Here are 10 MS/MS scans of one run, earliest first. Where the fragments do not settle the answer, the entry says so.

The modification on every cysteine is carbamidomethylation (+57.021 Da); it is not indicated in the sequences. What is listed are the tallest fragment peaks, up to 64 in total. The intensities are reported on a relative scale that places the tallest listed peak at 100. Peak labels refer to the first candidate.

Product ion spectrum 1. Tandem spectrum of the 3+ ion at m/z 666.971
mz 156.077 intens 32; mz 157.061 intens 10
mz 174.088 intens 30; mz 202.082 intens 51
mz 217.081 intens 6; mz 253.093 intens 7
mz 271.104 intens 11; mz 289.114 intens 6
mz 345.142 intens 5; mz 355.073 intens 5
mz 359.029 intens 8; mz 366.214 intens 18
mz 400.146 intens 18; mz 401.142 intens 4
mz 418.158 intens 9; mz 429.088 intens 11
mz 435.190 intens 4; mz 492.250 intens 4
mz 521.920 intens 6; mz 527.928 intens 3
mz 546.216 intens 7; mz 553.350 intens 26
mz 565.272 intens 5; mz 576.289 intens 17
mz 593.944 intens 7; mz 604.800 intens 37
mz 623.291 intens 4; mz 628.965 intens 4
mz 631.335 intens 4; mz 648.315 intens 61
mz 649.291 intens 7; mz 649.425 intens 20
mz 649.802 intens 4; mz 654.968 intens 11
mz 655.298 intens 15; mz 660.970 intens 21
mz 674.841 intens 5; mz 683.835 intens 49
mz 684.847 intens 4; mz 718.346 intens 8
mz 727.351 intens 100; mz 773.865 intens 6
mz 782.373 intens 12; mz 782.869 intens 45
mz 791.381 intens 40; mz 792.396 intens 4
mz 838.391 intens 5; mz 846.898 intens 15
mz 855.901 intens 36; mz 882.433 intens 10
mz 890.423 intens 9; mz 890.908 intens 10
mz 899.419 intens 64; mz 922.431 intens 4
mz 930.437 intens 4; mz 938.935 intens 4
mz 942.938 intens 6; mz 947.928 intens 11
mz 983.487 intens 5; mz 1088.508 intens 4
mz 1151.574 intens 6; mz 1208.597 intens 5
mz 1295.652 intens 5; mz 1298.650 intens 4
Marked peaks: 727.351: y15++ | 899.419: y18++ | 648.315: y13++ | 202.082: b2 | 683.835: y14++ | 782.869: y16-NH3++ | 791.381: y16++ | 604.800: y12++ | 855.901: y17++ | 156.077: y1 | 174.088: a2 | 660.970: precursor-H2O+++ | 366.214: y3 | 400.146: b4-H2O | 576.289: y11++ | 846.898: y17-H2O++ | 782.373: y16-H2O++ | 271.104: b3-H2O | 890.908: y18-NH3++ | 882.433: y8 | 418.158: b4 | 718.346: y15-H2O++ | 546.216: b5 | 217.081: int. SE | 289.114: b3 | 1151.574: y11 | 942.938: y19++ | 983.487: y9 | 345.142: int. SEQ | 1208.597: y12 | 631.335: y5
Candidates, best first:
#1 NSSEQSASGPATGGHHQPLH (99%)

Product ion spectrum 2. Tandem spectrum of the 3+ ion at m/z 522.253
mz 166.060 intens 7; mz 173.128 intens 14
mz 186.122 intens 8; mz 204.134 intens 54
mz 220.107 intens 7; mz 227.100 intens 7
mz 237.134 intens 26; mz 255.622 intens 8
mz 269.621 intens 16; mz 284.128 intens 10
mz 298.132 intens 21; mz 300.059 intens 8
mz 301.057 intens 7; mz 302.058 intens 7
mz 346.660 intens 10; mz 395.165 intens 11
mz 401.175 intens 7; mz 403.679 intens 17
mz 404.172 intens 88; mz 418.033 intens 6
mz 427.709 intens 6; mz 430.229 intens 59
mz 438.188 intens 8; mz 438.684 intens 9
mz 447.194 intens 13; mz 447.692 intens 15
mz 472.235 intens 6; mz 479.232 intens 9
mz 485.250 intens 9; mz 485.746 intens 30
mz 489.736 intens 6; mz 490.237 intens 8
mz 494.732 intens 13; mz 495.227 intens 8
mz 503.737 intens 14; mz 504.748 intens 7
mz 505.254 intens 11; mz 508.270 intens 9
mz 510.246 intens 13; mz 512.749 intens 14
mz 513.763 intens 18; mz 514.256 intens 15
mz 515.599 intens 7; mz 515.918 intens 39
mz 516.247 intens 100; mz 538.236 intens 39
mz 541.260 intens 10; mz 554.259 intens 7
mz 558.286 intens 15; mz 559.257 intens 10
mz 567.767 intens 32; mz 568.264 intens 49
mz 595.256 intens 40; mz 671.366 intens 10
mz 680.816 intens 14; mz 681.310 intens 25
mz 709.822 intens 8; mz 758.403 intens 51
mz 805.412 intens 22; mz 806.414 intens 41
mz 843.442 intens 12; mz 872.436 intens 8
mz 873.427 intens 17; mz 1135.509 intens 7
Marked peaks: 516.247: precursor-H2O+++ | 404.172: b7++ | 430.229: y4 | 204.134: y2 | 758.403: y7 | 568.264: b10++ | 595.256: b5 | 538.236: b4 | 485.746: y9++ | 681.310: b12++ | 298.132: b5++ | 873.427: y8 | 269.621: b4++ | 447.692: b8++ | 514.256: y10++ | 558.286: y5 | 395.165: b7-H2O++ | 505.254: y10-H2O++ | 346.660: b6++ | 559.257: b10-H2O++ | 541.260: y5-NH3 | 671.366: y6 | 479.232: y13+++ | 438.684: b8-H2O++ | 186.122: y2-H2O | 709.822: b13++ | 495.227: b9-H2O++ | 401.175: b3 | 1135.509: b10
Candidates, best first:
#1 ERDHGPN(deam)SLQPEGK (90%)
#2 ERDHGPNSLQPEGK with an M+1 precursor (5%)

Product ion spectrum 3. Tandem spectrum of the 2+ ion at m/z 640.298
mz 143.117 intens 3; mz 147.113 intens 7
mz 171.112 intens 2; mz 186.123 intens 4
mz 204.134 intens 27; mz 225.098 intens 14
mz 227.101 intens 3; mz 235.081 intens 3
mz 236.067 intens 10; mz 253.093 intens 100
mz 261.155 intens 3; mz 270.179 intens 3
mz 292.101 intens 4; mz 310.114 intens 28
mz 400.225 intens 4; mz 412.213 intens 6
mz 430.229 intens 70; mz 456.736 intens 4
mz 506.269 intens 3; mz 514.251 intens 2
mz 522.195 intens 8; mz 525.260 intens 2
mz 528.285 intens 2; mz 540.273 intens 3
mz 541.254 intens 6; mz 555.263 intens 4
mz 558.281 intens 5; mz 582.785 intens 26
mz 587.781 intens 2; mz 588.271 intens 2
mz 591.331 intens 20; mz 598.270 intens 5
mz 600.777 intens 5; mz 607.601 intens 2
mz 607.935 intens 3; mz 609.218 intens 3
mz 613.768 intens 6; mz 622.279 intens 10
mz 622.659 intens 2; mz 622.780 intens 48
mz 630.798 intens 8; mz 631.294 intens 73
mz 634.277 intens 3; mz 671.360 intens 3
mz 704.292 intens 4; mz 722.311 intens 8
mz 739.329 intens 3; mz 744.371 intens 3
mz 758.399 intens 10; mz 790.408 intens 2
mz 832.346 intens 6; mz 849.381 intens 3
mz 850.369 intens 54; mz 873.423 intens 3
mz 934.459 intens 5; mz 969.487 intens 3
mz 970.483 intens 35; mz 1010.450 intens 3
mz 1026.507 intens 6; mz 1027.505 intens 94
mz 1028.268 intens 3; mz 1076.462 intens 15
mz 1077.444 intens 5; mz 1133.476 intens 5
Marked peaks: 253.093: b2 | 1027.505: y10 | 631.294: precursor-H2O++ | 430.229: y4 | 850.369: b8 | 970.483: y9 | 310.114: b3 | 204.134: y2 | 582.785: y11++ | 1076.462: b10 | 225.098: a2 | 758.399: y7 | 522.195: b5 | 722.311: b7 | 147.113: y1 | 412.213: y4-H2O | 541.254: y5-NH3 | 1133.476: b11 | 558.281: y5 | 704.292: b7-H2O | 292.101: b3-H2O | 186.123: y2-H2O | 235.081: b2-H2O | 540.273: y5-H2O | 227.101: int. PE | 873.423: y8 | 609.218: b6 | 514.251: y10++
Candidates, best first:
#1 DHGPN(deam)SLQPEGK (99%)

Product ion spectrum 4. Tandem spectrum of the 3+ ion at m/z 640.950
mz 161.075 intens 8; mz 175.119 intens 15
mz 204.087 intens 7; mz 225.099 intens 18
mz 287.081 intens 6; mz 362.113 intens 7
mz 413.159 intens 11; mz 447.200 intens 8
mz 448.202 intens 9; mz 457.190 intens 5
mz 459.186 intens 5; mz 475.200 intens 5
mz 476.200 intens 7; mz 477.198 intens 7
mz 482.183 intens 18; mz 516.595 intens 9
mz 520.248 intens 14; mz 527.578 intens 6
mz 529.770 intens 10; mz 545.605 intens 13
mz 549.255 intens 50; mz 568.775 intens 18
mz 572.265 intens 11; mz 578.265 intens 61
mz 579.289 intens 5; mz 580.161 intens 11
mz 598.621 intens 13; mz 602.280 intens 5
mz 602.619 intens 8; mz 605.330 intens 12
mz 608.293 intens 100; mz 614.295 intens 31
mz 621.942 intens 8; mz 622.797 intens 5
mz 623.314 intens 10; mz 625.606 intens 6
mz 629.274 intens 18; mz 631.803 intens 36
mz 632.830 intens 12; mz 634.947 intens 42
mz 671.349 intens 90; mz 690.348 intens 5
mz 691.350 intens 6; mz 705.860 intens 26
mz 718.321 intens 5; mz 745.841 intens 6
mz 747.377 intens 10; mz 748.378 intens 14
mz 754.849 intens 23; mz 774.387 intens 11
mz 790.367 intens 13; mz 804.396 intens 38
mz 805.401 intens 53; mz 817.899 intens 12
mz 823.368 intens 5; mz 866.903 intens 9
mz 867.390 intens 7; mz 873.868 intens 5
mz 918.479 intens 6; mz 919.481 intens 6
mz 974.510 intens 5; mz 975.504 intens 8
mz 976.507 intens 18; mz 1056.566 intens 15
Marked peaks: 608.293: precursor-H3PO4+++ | 671.349: y12++ | 578.265: y15+++ | 549.255: y14+++ | 634.947: precursor-H2O+++ | 705.860: y13-H3PO4++ | 754.849: y13++ | 482.183: b5-H3PO4 | 175.119: y1 | 817.899: y15-H3PO4++ | 413.159: b4 | 580.161: b5 | 774.387: y14-H3PO4++ | 529.770: y9++ | 866.903: y15++ | 621.942: y16+++ | 161.075: a2 | 745.841: y13-H2O++ | 823.368: y14++ | 602.280: b11++ | 873.868: b16++ | 718.321: y6
Candidates, best first:
#1 GMSHS(ph)PSVALRGNENER (90%)

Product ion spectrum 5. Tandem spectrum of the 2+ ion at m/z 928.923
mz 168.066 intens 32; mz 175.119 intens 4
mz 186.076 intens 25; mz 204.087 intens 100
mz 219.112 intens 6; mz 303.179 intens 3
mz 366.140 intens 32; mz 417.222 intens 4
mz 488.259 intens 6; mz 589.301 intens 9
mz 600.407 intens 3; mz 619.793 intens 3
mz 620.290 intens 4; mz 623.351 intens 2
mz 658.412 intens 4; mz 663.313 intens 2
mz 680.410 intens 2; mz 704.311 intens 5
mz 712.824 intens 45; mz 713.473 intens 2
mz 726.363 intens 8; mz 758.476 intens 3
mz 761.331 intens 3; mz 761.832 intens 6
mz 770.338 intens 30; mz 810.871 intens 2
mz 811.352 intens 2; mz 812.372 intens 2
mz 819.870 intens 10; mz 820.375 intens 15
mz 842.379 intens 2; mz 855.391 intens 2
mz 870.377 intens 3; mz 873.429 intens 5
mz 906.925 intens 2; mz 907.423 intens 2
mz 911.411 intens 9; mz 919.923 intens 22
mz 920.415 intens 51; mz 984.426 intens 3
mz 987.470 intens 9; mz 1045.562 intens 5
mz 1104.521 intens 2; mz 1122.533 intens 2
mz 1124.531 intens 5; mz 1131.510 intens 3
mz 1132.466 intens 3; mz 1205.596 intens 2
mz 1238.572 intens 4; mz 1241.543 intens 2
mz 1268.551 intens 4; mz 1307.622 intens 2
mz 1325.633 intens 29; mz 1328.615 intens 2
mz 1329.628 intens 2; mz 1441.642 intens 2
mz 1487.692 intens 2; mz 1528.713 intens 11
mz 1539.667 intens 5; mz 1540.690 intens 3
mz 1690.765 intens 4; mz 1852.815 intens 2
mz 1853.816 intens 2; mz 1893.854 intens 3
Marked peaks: 920.415: precursor-NH3++ | 712.824: y12++ | 770.338: y13++ | 919.923: precursor-H2O++ | 820.375: y14++ isotope | 819.870: y14++ | 987.470: y8 | 589.301: y5 | 726.363: y6 | 761.832: y13-NH3++ | 488.259: y4 | 219.112: b2 | 873.429: y7 | 1539.667: y13 | 1124.531: y9 | 704.311: y12-NH3++ | 175.119: y1 | 417.222: y3 | 1238.572: y10 | 1268.551: b11 | 620.290: y10++ isotope | 619.793: y10++ | 870.377: b8 | 761.331: y13-H2O++ | 984.426: b9 | 303.179: y2 | 855.391: y15++ | 811.352: y14-NH3++ | 842.379: a8 | 810.871: y14-H2O++
Candidates, best first:
#1 FAVN(deam)GENHNFHTANQR (99%)

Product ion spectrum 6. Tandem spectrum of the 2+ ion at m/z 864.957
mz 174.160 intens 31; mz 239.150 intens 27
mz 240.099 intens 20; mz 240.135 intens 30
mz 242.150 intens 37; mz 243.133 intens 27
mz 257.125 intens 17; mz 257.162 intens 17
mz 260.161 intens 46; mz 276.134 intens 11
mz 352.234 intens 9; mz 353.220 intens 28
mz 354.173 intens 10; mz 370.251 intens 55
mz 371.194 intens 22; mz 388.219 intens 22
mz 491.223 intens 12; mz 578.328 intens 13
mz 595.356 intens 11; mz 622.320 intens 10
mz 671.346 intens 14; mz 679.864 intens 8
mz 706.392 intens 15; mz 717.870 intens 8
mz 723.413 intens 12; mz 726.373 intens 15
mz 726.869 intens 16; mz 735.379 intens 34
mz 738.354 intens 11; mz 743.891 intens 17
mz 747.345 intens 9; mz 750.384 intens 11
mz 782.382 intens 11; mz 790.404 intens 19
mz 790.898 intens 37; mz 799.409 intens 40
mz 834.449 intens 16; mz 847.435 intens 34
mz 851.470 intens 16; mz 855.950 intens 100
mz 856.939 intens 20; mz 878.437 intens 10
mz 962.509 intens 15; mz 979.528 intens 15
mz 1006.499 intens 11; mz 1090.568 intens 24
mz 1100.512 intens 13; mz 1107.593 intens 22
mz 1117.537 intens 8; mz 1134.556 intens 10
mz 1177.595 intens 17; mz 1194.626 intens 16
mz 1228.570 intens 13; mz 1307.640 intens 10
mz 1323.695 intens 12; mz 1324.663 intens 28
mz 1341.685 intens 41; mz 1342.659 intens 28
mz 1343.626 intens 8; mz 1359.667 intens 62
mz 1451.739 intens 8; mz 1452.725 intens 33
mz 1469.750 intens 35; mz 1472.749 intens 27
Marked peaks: 855.950: precursor-H2O++ | 1359.667: y11 | 260.161: y2 | 1341.685: b11 | 799.409: b13++ | 790.898: b13-NH3++ | 242.150: y2-H2O | 1469.750: b12 | 735.379: b12++ | 1452.725: b12-NH3 | 240.135: b2-NH3 | 353.220: b3-NH3 | 1324.663: b11-NH3 | 243.133: y2-NH3 | 239.150: b2-H2O | 1472.749: y12 | 1090.568: b9-NH3 | 1107.593: b9 | 388.219: y3 | 371.194: y3-NH3 | 790.404: b13-H2O++ | 257.125: int. QQ | 1177.595: b10-NH3 | 257.162: b2 | 834.449: b7-NH3 | 1194.626: b10 | 851.470: b7 | 726.869: b12-NH3++ | 979.528: b8 | 706.392: b6-NH3 | 726.373: b12-H2O++ | 962.509: b8-NH3 | 671.346: b11++ | 578.328: b5-NH3 | 723.413: b6 | 491.223: int. QQSF | 750.384: y6 | 276.134: int. FQ | 738.354: int. PQQQQQ | 595.356: b5 | 1006.499: y8 | 878.437: y7 | 622.320: y5 | 1134.556: y9 | 352.234: b3-H2O | 1117.537: y9-NH3 | 1451.739: b12-H2O
Candidates, best first:
#1 QKLPQQQQQSFQQL (99%)

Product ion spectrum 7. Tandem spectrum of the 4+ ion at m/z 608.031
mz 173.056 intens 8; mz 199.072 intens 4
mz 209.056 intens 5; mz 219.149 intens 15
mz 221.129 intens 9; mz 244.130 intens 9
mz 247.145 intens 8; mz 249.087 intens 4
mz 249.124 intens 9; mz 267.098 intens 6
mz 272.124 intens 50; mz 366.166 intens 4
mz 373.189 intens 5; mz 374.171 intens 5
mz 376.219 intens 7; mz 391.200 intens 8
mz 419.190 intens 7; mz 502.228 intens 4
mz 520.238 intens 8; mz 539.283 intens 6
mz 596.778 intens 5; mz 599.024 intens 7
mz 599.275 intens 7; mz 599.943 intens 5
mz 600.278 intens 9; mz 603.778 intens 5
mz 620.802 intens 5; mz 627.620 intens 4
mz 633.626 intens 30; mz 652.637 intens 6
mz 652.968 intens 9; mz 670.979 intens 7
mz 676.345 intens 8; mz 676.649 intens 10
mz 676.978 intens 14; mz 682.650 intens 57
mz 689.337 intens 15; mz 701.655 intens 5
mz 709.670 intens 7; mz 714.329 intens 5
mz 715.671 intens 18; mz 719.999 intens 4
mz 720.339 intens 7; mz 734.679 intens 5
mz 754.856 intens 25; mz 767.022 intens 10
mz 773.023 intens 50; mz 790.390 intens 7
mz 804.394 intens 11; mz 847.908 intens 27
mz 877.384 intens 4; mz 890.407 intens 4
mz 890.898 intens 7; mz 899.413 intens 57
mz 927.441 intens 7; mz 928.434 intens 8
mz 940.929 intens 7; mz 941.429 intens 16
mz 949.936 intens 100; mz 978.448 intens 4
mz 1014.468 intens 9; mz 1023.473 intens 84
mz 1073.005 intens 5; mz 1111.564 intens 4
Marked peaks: 272.124: b3 | 847.908: y14++ | 754.856: y12++ | 689.337: y11++ | 804.394: y13++ | 244.130: a3 | 173.056: b2 | 676.345: y5 | 391.200: a4 | 376.219: y3 | 720.339: y17+++ isotope | 790.390: y6 | 419.190: b4 | 670.979: y16+++ | 927.441: y7 | 539.283: y4 | 620.802: y10++ | 603.778: precursor-NH3++++ | 1111.564: y9 | 877.384: b15++ | 719.999: y17+++
Candidates, best first:
#1 GDVFRCSVMHEALHNHYTQK (75%)

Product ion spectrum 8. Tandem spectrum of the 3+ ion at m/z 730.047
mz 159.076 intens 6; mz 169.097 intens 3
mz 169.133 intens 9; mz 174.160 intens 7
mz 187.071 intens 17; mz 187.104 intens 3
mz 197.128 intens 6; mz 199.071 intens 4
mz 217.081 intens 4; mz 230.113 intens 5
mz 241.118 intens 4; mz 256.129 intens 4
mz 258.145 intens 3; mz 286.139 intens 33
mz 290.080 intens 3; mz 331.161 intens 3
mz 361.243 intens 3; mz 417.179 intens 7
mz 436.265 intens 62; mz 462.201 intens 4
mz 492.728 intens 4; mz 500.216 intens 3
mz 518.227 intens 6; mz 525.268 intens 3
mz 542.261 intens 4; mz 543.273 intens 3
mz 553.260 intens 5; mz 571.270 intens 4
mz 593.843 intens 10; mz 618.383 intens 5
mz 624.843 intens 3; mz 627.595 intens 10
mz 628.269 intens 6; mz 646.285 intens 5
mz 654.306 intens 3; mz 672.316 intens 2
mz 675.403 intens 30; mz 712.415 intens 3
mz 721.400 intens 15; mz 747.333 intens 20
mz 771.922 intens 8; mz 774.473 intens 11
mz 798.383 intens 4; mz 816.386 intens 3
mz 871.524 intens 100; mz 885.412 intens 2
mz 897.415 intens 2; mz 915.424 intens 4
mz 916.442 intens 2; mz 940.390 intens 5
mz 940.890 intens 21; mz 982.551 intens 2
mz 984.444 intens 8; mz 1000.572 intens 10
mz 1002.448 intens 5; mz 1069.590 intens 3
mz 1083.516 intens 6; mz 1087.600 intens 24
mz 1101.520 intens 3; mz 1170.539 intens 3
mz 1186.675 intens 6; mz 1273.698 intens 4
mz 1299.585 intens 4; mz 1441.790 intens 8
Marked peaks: 871.524: y9 | 436.265: y9++ | 286.139: b3 | 675.403: y7 | 1087.600: y11 | 747.333: b7 | 721.400: y15++ | 774.473: y8 | 593.843: y12++ | 1000.572: y10 | 169.133: int. PV-CO | 1441.790: y15 | 984.444: b10-H2O | 771.922: y16++ | 417.179: b4 | 197.128: int. PV | 1186.675: y12 | 628.269: b6-H2O | 518.227: b5 | 1083.516: b11-H2O | 159.076: int. AS | 1002.448: b10 | 618.383: y6 | 230.113: int. TQ | 646.285: b6 | 915.424: b9 | 199.071: int. SE-H2O | 217.081: int. SE | 571.270: int. PASVSE | 1273.698: y13 | 256.129: int. PAS | 462.201: int. MTQT | 1299.585: b13-H2O | 331.161: int. TQT | 361.243: y3 | 1170.539: b12-H2O | 169.097: int. PA | 500.216: b5-H2O | 1069.590: y11-H2O | 1101.520: b11 | 187.104: a2 | 258.145: a3 | 897.415: b9-H2O | 982.551: y10-H2O
Candidates, best first:
#1 DVAMTQTPASVSEPVGGTVTIK (75%)

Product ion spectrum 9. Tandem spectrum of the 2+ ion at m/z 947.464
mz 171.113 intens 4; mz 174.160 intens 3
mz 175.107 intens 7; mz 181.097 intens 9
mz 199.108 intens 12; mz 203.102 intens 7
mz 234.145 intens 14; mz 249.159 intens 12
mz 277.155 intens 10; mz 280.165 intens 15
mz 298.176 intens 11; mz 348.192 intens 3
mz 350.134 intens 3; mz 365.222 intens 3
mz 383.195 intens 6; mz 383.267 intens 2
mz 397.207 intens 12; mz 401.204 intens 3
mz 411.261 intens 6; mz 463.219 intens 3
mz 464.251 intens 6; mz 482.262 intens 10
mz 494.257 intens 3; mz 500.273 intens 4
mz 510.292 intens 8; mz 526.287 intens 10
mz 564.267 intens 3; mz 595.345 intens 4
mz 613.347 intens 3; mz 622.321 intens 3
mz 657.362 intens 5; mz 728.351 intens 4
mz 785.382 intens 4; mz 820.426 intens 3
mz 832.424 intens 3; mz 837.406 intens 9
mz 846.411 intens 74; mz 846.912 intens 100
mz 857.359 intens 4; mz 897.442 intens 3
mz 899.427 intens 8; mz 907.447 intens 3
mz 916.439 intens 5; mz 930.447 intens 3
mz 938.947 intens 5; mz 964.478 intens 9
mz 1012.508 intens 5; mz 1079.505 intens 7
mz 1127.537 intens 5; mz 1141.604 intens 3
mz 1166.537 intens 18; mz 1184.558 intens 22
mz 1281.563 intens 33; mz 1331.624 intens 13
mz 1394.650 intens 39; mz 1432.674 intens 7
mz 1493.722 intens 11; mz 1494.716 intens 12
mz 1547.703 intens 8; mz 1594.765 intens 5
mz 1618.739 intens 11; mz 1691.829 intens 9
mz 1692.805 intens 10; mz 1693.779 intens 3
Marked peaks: 1394.650: y12 | 1281.563: y11 | 1166.537: y10 | 234.145: y2 | 1494.716: y13 isotope | 397.207: y3 | 1493.722: y13 | 482.262: b5-H2O | 964.478: y8 | 510.292: y4 | 1079.505: y9 | 383.195: b4-H2O | 657.362: y5 | 938.947: precursor-NH3++ | 500.273: b5 | 595.345: b6-H2O | 401.204: b4 | 820.426: y6 | 907.447: y7 | 930.447: b9
Candidates, best first:
#1 DTALVLDSDGSYFIYSK (75%)

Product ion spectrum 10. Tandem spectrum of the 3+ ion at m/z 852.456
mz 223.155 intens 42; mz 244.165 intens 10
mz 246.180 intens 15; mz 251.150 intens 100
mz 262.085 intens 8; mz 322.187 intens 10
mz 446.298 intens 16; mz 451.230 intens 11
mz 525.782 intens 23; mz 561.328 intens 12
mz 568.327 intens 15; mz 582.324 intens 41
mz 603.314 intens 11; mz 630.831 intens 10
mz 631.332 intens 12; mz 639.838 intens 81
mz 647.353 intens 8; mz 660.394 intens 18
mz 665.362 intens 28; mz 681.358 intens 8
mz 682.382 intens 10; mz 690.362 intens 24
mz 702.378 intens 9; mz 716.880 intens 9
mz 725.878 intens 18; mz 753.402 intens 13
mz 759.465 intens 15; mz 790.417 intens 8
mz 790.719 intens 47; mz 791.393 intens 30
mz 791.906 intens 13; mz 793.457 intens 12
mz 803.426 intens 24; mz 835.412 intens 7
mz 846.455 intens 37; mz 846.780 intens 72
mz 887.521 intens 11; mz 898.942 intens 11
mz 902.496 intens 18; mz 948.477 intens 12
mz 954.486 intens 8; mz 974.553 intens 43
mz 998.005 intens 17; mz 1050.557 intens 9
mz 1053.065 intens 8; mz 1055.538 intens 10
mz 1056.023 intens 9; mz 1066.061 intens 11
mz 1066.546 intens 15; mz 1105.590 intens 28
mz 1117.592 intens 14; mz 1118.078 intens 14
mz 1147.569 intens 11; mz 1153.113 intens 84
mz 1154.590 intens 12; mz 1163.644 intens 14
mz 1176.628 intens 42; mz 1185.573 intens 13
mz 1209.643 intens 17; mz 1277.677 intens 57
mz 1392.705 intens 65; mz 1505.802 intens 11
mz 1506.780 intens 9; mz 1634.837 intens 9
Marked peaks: 251.150: b2 | 1153.113: y21++ | 639.838: b11++ | 846.780: precursor-NH3+++ | 1392.705: y13 | 1277.677: y12 | 974.553: y9 | 1176.628: y11 | 223.155: a2 | 582.324: b10++ | 846.455: precursor-H2O+++ | 791.393: b14++ | 665.362: b6 | 1105.590: y10 | 690.362: b12++ | 525.782: b9++ | 660.394: y6 | 725.878: b13++ | 998.005: b18++ | 1209.643: y22++ | 446.298: y4 | 246.180: y2 | 759.465: y7 | 1117.592: y20++ | 1163.644: b10 | 753.402: y14++ | 948.477: b17++ | 793.457: b7 | 561.328: y5 | 631.332: b11-NH3++ | 1505.802: y14 | 887.521: y8 | 898.942: b16++ | 451.230: b4 | 630.831: b11-H2O++ | 322.187: b3 | 1055.538: b19++ | 1050.557: b9 | 716.880: b13-H2O++ | 1634.837: y15 | 1053.065: y19++ | 647.353: b6-H2O | 681.358: b12-H2O++
Candidates, best first:
#1 HLAETLKQELN(deam)TAMSQVVDTVVK (99%)

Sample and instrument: The analysed material came from Mus musculus. Protease: trypsin. Which instrument and fragmentation? Orbitrap Exploris 480 and HCD.